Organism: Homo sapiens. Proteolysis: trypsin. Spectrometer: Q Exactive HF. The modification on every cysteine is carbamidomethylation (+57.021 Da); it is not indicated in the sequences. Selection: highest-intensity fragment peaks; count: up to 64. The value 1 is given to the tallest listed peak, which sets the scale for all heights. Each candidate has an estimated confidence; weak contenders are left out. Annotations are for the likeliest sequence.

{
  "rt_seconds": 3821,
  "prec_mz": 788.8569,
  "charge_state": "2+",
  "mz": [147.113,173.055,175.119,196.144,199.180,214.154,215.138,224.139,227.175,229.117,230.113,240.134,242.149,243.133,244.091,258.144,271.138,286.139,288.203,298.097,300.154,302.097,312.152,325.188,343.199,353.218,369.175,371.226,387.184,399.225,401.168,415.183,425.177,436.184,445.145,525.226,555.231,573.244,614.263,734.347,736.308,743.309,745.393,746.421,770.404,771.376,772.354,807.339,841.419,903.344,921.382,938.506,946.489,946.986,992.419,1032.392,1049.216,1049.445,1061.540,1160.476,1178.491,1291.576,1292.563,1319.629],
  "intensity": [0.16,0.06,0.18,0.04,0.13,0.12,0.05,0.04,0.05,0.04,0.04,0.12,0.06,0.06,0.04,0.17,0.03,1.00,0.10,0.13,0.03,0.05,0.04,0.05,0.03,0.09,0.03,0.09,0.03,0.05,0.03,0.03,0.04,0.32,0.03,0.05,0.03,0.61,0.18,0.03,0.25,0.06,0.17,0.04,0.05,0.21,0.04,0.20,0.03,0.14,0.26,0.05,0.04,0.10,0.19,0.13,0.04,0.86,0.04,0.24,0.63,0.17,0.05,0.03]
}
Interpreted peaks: 147.113 -> y1, 436.184 -> y3, 573.244 -> y4, 736.308 -> y5, 807.339 -> y6, 921.382 -> y7, 992.419 -> y8, 1049.445 -> y9, 525.226 -> y9++, 1178.491 -> y10, 1291.576 -> y11, 173.055 -> b2, 286.139 -> b3, 399.225 -> b4, 555.231 -> y4-H2O, 1160.476 -> y10-H2O, 258.144 -> a3, 371.226 -> a4, 199.180 -> internal LL-CO, 215.138 -> internal LE-CO, 227.175 -> internal LL, 229.117 -> internal DL, 243.133 -> internal LE, 298.097 -> internal HC, 300.154 -> internal LEG
Plausible peptides: {"GDLLEGANAYHCEK": "99%"}
PTMs: only the fixed ones
Chemical formula: C66H101N19O24S
Calculated mass: 1575.6988 Da
Bonds covered: 11 of 13
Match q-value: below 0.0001